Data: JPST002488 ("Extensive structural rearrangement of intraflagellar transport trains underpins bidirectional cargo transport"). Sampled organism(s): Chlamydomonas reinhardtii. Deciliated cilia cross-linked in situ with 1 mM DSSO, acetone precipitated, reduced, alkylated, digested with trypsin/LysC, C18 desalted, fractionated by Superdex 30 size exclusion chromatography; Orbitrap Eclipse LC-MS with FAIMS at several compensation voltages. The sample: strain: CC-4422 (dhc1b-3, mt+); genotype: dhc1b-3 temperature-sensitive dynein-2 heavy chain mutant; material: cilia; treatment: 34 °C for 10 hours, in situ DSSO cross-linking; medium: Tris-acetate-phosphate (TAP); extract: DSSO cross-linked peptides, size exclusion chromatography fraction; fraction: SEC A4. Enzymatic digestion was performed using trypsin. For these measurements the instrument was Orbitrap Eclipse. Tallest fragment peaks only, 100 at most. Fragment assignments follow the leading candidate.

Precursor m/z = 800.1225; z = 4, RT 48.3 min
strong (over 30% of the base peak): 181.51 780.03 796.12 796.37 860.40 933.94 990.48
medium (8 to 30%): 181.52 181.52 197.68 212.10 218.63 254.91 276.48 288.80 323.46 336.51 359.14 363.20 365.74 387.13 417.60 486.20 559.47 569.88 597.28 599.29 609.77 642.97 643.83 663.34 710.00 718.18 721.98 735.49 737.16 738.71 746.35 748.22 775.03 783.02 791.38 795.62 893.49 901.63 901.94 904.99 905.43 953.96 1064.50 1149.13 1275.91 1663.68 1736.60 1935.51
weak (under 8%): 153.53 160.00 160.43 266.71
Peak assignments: 597.28 y10^2, 905.43 y16^2, 933.94 y17^2 +G, 990.48 y18^2 +I, 780.03 y21^3 +PNM(+15.99), 387.13 b3 +C(+57.02)PE, 486.20 b4 +V, 599.29 b5 +L, 746.35 b6 +F, 860.40 b7 +N, 901.94 y17-CH4SO^2, 359.14 a3, 795.62 p-H2O^4
Candidates, best first:
* C(+57.02)PEVLFNPNM(+15.99)IGM(+15.99)EAVGIHDTTFNSIMK, 80%
* C(+57.02)PEVLFNPNM(+15.99)IGMEAVGIHDTTFNSIM(+15.99)K, 10%
Source protein: Actin (P53498)
Residues: 259-286
Precursor neutral mass: 3196.461 Da